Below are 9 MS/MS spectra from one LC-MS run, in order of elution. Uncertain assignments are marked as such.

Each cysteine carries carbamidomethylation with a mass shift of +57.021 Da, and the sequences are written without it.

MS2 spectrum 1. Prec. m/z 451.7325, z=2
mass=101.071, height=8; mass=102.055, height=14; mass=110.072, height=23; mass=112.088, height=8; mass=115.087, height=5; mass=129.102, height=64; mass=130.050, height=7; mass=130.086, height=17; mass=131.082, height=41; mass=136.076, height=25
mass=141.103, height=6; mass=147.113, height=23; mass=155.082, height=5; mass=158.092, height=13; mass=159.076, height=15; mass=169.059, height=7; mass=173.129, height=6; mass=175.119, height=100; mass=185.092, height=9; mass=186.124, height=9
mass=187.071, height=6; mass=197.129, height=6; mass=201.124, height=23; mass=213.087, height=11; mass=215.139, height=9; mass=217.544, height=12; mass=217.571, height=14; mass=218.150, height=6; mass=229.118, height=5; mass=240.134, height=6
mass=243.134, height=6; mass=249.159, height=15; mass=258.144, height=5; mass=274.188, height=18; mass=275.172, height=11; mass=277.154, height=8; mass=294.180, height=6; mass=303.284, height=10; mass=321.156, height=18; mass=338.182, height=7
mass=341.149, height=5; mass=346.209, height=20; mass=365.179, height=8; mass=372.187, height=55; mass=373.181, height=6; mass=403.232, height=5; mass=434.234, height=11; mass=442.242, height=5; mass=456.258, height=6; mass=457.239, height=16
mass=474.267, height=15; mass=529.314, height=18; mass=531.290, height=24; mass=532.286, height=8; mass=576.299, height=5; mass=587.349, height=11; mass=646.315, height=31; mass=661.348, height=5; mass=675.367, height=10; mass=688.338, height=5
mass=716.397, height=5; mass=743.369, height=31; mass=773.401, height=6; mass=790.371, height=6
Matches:
#1 EGEIQAGAK [confident, 99%]
Modifications: none | Molecular formula: C37H63N11O15 | Order not shown by the fragments: E1-G2
Peak assignments: 147.113: y1 +K, 218.150: y2 +A, 275.172: y3 +G, 346.209: y4 +A, 474.267: y5 +Q, 587.349: y6 +I, 294.180: y6^2+, 716.397: y7 +E, 187.071: b2 +EG, 129.102: y1-18, 130.086: y1-17, 201.124: y2-17, 258.144: y3-17, 457.239: y5-17, 169.059: b2-18, 102.055: a1, 159.076: a2, 101.071: imm(Q)

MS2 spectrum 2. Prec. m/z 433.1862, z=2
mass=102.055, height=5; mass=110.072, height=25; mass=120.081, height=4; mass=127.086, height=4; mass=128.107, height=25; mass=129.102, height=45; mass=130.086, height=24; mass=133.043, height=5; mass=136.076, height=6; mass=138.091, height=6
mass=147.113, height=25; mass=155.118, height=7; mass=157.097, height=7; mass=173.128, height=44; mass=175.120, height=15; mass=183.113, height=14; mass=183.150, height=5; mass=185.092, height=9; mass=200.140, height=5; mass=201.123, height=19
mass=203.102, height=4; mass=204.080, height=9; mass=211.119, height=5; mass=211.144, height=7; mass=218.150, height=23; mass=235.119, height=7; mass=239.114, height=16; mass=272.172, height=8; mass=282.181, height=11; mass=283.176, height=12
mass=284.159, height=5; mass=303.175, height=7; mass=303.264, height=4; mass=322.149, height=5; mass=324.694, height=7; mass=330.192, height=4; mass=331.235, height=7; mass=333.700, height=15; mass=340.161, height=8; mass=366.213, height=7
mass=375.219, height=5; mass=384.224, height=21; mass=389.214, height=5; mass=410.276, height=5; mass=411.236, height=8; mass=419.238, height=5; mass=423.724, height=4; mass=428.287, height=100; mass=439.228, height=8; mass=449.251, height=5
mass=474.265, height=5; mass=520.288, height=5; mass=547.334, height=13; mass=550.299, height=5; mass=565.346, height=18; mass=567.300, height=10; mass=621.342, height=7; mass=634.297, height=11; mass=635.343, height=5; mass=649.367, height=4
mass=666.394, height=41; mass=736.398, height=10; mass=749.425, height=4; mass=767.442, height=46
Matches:
#1 CACGIER [probable, 90%]
Modifications: only the fixed ones | Molecular formula: C32H56N12O12S2 | Order not shown by the fragments: C1-A2, G4-E6
Peak assignments: 175.120: y1 +R, 474.265: y4 +GIE, 634.297: y5 +C, 133.043: a1, 204.080: a2, 102.055: imm(E)
Probably mixed in: VTTHPLAK, 2+, precursor 433.76. Ions: 147.113: y1, 201.123: b2, 218.150: y2, 331.235: y3, 428.287: y4, 439.228: b4, 565.346: y5, 649.367: b6, 666.394: y6, 767.442: y7

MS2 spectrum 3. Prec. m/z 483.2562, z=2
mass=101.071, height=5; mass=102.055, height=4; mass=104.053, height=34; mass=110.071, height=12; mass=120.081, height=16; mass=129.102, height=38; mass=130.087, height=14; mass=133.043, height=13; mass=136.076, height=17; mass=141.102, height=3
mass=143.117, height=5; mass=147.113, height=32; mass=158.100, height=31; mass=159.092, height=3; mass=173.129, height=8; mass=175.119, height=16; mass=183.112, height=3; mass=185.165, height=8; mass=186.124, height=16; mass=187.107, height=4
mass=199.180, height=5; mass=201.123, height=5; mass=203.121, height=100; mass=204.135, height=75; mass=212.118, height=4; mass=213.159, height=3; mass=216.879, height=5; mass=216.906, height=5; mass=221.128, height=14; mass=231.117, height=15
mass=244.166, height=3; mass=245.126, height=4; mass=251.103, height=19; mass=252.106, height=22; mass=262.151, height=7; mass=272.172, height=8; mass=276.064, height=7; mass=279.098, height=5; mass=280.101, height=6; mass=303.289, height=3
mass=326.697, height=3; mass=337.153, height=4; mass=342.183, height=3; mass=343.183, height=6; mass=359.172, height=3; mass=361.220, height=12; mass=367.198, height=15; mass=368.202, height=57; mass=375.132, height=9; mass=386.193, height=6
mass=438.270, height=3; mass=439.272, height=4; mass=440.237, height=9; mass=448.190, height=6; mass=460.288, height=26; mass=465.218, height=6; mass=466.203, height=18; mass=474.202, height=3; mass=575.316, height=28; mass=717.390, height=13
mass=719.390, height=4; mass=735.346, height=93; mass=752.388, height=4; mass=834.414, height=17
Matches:
#1 TFSTVSPAR [possible, 55%]
Peak assignments: 175.119: y1 +R, 717.390: y7, 231.117: b2-18, 221.128: a2, 120.081: imm(F)
Probably mixed in: MVCDVVSR, 2+, precursor 483.23. Ions: 262.151: y2, 361.220: y3, 460.288: y4, 575.316: y5, 735.346: y6, 834.414: y7

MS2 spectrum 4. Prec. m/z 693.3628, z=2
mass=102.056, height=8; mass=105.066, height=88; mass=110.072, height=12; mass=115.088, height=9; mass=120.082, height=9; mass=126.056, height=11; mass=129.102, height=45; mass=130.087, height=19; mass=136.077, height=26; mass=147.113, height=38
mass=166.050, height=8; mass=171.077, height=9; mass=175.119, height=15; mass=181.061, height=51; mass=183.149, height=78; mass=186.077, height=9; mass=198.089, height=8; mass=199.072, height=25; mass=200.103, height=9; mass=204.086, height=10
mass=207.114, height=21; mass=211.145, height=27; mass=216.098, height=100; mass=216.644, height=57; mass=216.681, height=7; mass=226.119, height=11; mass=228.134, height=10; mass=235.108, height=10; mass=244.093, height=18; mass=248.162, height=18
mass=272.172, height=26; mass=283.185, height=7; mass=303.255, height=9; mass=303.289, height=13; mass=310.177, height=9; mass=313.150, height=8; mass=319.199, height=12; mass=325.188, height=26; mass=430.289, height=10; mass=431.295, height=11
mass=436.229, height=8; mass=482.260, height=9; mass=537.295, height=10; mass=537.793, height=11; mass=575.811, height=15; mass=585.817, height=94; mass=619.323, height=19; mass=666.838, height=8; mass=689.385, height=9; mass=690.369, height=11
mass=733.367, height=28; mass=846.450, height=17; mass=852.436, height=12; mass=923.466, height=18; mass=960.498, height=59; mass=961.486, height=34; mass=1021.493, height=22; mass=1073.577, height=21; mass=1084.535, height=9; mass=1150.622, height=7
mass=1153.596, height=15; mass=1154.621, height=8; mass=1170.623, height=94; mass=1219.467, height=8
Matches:
#1 SQPINLNHYATK [confident, 99%]
Modifications: none | Molecular formula: C61H96N18O19 | Order not shown by the fragments: S1-Q2
Peak assignments: 147.113: y1 +K, 248.162: y2 +T, 319.199: y3 +A, 482.260: y4 +Y, 619.323: y5 +H, 733.367: y6 +N, 846.450: y7 +L, 960.498: y8 +N, 1073.577: y9 +I, 537.295: y9^2+, 1170.623: y10 +P, 585.817: y10^2+, 216.098: b2 +SQ, 313.150: b3 +P, 129.102: y1-18, 130.087: y1-17, 1153.596: y10-17, 198.089: b2-18, 199.072: b2-17, 183.149: int PI-28, 207.114: int YA-28, 211.145: int PI, 226.119: int QP, 228.134: int IN, 235.108: int YA, 325.188: int PIN, 110.072: imm(H), 136.077: imm(Y), 537.793: y9^2+ M+1

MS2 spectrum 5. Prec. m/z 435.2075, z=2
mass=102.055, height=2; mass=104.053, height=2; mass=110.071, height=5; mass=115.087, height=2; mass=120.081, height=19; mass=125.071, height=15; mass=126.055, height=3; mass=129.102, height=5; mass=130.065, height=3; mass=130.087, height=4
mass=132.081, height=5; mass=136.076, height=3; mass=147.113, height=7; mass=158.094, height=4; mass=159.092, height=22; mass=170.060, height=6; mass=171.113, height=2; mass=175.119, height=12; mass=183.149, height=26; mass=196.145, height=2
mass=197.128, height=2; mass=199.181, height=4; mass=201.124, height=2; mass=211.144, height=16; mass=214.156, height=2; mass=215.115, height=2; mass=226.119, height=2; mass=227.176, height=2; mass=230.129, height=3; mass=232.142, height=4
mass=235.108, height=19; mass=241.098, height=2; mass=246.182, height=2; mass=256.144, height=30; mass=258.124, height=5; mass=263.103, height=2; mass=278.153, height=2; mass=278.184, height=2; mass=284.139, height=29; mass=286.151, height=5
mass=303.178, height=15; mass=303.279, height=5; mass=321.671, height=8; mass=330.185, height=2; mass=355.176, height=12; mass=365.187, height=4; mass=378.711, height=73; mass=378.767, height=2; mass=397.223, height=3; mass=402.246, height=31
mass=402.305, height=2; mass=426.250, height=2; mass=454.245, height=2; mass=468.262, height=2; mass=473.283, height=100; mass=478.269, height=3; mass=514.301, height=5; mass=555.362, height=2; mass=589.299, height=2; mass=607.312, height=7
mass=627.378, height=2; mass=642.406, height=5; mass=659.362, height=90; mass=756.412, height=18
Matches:
#1 DFELSMK [probable, 90%]
Modifications: none | Molecular formula: C38H60N8O13S | Order not shown by the fragments: D1-F2
Peak assignments: 147.113: y1 +K, 278.153: y2 +M, 365.187: y3 +S, 478.269: y4 +L, 607.312: y5 +E, 263.103: b2 +DF, 129.102: y1-18, 130.087: y1-17, 589.299: y5-18, 235.108: a2, 102.055: imm(E), 104.053: imm(M), 120.081: imm(F)

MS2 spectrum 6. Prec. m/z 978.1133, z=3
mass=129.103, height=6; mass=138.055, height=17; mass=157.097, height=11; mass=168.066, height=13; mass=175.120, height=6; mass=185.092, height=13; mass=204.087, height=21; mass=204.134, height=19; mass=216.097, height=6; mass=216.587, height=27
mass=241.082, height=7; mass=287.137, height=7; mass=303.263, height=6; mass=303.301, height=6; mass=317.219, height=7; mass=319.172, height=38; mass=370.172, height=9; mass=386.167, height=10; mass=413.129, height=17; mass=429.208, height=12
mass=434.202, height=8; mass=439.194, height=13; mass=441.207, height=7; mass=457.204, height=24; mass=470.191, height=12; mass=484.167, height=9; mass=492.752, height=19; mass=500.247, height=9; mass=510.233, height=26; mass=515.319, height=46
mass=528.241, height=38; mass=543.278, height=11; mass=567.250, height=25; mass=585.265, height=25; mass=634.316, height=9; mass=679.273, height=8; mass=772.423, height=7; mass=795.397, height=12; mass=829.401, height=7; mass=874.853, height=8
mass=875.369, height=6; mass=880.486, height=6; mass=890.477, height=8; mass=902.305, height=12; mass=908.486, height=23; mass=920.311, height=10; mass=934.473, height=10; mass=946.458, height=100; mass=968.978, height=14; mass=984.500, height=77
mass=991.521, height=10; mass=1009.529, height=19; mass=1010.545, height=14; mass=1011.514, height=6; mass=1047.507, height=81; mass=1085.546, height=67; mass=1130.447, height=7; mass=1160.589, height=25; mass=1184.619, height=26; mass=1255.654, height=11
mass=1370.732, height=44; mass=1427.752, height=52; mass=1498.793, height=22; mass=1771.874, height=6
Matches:
#1 EEGDASEDSPLSSASSQAVTPDEQPTLGK [probable, 90%]
Modifications: none | Molecular formula: C119H190N32O54 | Order not shown by the fragments: E1-S9, P10-L11, S12-Q17, P21-D22, E23-Q24, P25-T26, G28-K29
Peak assignments: 204.134: y2 +GK, 317.219: y3 +L, 515.319: y5 +PT, 772.423: y7 +EQ, 984.500: y9 +PD, 492.752: y9^2+, 1085.546: y10 +T, 543.278: y10^2+, 1184.619: y11 +V, 1255.654: y12 +A, 920.311: b9, 1130.447: b11 +PL, 129.103: y1-18, 241.082: b2-18, 413.129: b4-18, 484.167: b5-18, 902.305: b9-18, 287.137: int SQA, 470.191: int PDEQ
Probably mixed in: SPSGGAAGPLLTPSQSLDGSR, 2+, precursor 978.00. Ions: 175.120: y1, 185.092: b2, 319.172: y3, 386.167: b5, 434.202: y4, 457.204: b6, 528.241: b7, 585.265: b8, 634.316: y6, 795.397: b10, 908.486: b11, 946.458: y9, 1009.529: b12, 1047.507: y10, 1160.589: y11, 1370.732: y13, 1427.752: y14, 1498.793: y15

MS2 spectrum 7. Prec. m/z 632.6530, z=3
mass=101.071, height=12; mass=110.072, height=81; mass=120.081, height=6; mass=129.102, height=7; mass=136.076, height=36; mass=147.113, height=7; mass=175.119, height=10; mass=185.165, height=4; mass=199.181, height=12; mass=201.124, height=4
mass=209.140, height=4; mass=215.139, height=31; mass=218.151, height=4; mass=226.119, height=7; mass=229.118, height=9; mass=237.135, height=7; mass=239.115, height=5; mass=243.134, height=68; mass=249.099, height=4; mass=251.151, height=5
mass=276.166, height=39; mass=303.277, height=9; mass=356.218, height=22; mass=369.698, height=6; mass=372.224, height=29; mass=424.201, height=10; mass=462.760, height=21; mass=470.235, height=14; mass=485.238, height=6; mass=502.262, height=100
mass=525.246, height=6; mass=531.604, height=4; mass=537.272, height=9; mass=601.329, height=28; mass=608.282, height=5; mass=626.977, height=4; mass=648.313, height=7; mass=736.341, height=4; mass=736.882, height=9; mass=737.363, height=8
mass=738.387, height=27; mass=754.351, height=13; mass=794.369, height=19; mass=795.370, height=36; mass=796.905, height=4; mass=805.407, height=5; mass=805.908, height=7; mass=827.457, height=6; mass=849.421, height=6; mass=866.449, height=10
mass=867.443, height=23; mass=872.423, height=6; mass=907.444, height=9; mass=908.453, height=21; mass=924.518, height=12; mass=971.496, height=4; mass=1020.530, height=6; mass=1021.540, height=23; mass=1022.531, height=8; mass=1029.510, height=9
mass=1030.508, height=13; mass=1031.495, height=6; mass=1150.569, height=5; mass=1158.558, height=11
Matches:
#1 [Acetyl]-MLHTTQLYQHVPETR [confident, 99%]
Modifications: acetylation on the N-terminus | Molecular formula: C83H130N24O25S | Order not shown by the fragments: M1-L2, T5-Q6, P12-E13
Peak assignments: 175.119: y1 +R, 276.166: y2 +T, 502.262: y4 +PE, 601.329: y5 +V, 738.387: y6 +H, 369.698: y6^2+, 866.449: y7 +Q, 1029.510: y8 +Y, 736.882: y12^2+, 805.407: y13^2+ +H, 537.272: y13^3+, 424.201: b3 +[Acetyl]-MLH, 525.246: b4 +T, 754.351: b6 +TQ, 867.443: b7 +L, 1030.508: b8 +Y, 1158.558: b9 +Q, 648.313: b10^2+ +H, 485.238: y4-17, 608.282: b5-18, 736.341: b6-18, 849.421: b7-18, 737.363: b12-18^2+, 626.977: parent-17^3+, 209.140: int HV-28, 237.135: int HV, 239.115: int HT, 251.151: int LH, 101.071: imm(Q), 110.072: imm(H), 136.076: imm(Y), 805.908: y13^2+ M+1
Probably mixed in: IELLGSYDPQK, 2+, precursor 631.84. Ions: 147.113: y1, 243.134: b2, 356.218: b3, 372.224: y3, 794.369: y7, 1020.530: y9

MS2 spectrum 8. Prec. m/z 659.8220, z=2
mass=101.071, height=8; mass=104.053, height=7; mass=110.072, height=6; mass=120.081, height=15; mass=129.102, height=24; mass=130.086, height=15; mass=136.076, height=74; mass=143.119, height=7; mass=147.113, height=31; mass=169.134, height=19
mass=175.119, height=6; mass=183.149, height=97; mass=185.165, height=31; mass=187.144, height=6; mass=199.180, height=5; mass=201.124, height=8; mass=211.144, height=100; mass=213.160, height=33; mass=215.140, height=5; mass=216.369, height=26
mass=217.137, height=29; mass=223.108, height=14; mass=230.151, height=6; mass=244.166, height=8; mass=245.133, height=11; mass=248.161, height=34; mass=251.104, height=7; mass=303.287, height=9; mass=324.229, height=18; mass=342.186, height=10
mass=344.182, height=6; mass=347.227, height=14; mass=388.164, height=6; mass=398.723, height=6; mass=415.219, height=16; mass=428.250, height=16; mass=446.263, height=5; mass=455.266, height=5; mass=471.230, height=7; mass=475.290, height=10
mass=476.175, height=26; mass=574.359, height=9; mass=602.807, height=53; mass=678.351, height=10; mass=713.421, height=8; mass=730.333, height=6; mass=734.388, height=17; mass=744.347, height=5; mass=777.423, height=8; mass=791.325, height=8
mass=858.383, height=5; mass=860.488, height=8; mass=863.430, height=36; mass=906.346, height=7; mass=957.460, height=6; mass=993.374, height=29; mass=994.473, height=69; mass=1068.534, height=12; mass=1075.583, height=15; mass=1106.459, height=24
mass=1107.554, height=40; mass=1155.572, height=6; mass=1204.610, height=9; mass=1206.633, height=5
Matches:
#1 YSSGFVTADMIK [probable, 90%]
Modifications: none | Molecular formula: C59H91N13O19S | Order not shown by the fragments: S3-F5, T7-I11
Peak assignments: 147.113: y1 +K, 678.351: y6, 777.423: y7 +V, 1068.534: y10 +SGF, 1155.572: y11 +S, 251.104: b2 +YS, 129.102: y1-18, 130.086: y1-17, 223.108: a2, 104.053: imm(M), 120.081: imm(F), 136.076: imm(Y)
Probably mixed in: LPLMECVQVTK, 2+, precursor 659.35. Ions: 211.144: b2, 248.161: y2, 324.229: b3, 347.227: y3, 455.266: b4, 475.290: y4, 574.359: y5, 734.388: y6, 744.347: b6, 863.430: y7, 994.473: y8, 1107.554: y9, 1204.610: y10

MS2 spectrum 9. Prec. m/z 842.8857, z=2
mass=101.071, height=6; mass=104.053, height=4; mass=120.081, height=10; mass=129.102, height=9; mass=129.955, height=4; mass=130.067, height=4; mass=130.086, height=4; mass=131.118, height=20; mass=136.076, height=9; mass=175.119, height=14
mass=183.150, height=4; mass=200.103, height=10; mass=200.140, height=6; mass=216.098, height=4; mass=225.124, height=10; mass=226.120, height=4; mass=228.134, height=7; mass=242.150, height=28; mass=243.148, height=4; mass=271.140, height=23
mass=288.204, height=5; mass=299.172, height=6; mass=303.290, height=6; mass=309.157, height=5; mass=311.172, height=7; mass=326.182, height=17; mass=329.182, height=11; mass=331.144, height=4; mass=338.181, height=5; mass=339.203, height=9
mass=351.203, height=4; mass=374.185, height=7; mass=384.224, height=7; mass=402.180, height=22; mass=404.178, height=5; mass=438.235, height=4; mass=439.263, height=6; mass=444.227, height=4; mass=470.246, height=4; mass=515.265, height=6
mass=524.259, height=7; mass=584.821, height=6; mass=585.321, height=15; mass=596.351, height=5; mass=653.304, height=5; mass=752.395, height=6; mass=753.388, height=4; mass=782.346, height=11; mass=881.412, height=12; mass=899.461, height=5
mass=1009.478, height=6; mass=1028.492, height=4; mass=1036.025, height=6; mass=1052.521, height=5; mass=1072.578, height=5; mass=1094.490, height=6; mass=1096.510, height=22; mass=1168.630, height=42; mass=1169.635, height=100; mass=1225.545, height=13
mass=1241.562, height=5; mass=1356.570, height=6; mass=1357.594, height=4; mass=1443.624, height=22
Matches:
#1 LQSMESQVEEWYR [confident, 99%]
Modifications: none | Molecular formula: C73H109N19O25S | Order not shown by the fragments: L1-Q2
Peak assignments: 175.119: y1 +R, 338.181: y2 +Y, 524.259: y3 +W, 653.304: y4 +E, 782.346: y5 +E, 881.412: y6 +V, 1009.478: y7 +Q, 1096.510: y8 +S, 1225.545: y9 +E, 1356.570: y10 +M, 1443.624: y11 +S, 242.150: b2 +LQ, 329.182: b3 +S, 225.124: b2-17, 311.172: b3-18, 101.071: imm(Q), 104.053: imm(M), 136.076: imm(Y)
Probably mixed in: GAAAMIPGPQTVATEIR, 2+, precursor 841.95. Ions: 200.103: b3, 271.140: b4, 288.204: y2, 402.180: b5, 515.265: b6, 1168.630: y11

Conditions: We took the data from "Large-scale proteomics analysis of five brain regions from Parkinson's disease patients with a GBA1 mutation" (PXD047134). The sample derives from Homo sapiens. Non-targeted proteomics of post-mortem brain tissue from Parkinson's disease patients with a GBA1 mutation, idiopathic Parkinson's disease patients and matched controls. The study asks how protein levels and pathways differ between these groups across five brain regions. Conditions of this sample: material: brain tissue; clinical group: control. Digestion enzyme: trypsin. Acquired on Q Exactive HF with HCD.